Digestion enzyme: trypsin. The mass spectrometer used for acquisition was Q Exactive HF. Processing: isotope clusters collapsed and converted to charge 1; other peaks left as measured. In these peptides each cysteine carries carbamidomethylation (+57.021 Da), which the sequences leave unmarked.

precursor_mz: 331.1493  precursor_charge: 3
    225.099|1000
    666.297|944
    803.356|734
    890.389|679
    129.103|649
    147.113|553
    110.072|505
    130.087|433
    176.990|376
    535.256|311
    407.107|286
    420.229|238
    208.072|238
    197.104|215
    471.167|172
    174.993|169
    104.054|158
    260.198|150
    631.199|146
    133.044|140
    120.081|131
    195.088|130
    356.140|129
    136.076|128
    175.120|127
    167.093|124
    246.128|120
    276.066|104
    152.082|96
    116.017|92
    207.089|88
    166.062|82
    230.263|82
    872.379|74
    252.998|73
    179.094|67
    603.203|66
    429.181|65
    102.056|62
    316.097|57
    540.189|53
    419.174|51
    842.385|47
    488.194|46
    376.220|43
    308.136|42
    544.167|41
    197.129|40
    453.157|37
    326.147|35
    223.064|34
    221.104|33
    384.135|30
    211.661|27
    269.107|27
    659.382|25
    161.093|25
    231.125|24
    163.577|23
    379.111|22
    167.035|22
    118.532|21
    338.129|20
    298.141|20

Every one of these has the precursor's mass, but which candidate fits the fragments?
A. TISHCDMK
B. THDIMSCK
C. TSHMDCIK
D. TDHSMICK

Best fit: C

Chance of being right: 99%
Identified fragments:
mz,ion
147.113,y1+
260.198,y2+
420.229,y3+
535.256,y4+
666.297,y5+
803.356,y6+
890.389,y7+
326.147,b3+
163.577,b3++
129.103,y1-H2O+
130.087,y1-NH3+
872.379,y7-H2O+
308.136,b3-H2O+
161.093,a2+
197.104,SH-CO internal
207.089,SH-H2O internal
225.099,SH internal
269.107,HM internal
276.066,DC internal
338.129,SHM-H2O internal
356.140,SHM internal
384.135,HMD internal
407.107,MDC internal
471.167,SHMD internal
544.167,HMDC internal
104.054,immonium M
110.072,immonium H
133.044,immonium C(cam)